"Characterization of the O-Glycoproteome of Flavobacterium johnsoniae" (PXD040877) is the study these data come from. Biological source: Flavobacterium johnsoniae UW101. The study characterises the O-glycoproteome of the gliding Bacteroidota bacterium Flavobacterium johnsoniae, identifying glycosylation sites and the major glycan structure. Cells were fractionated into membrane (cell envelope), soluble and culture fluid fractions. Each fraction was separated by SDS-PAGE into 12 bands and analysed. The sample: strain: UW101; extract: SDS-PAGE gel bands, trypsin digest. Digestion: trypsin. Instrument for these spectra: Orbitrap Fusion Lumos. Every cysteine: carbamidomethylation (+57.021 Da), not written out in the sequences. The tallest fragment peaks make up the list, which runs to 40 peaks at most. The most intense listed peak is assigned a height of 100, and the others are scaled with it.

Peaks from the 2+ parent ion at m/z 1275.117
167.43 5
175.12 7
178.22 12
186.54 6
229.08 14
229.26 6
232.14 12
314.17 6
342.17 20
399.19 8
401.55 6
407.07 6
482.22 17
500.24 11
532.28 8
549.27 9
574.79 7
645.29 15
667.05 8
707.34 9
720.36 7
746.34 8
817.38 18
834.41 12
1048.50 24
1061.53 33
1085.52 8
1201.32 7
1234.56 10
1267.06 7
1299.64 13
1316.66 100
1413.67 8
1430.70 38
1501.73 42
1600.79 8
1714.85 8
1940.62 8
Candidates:
1) [Acetyl]-DAIGTYTANVANPSAGGINTSSNVGR (90%)
Modified residues: acetylation on the N-terminus | Molecular formula: C105H169N33O41 | Monoisotopic mass: 2548.2154 Da | Intensity explained: 81% | Bond coverage: 15 of 25 | Protein: Candidate beta-1,3-glucanase Glycoside hydrolase family 16 (Fjoh_4177, A5FC91) | Residues: 743-768 | Taxon: Flavobacterium johnsoniae | Residues whose order the peaks leave open: D1-A2, Y6-A8, P13-A15, G16-I18, T20-S21, S22-V24
Peak labels: 1316.66 -> y14 | 1501.73 -> y16 | 1430.70 -> y15 | 1061.53 -> y11 | 1048.50 -> b10 | 342.17 -> b3 | 817.38 -> b8-18 | 482.22 -> b5-18 | 645.29 -> b6-18 | 229.08 -> b2 | 1299.64 -> y14-17 | 232.14 -> y2 | 834.41 -> y8 | 500.24 -> b5 | 707.34 -> y15-17^2 | 1413.67 -> y15-17 | 1714.85 -> y18 | 746.34 -> b7-18 | 1600.79 -> y17 | 532.28 -> y5 | 399.19 -> b4 | 175.12 -> y1 | 720.36 -> y7 | 314.17 -> a3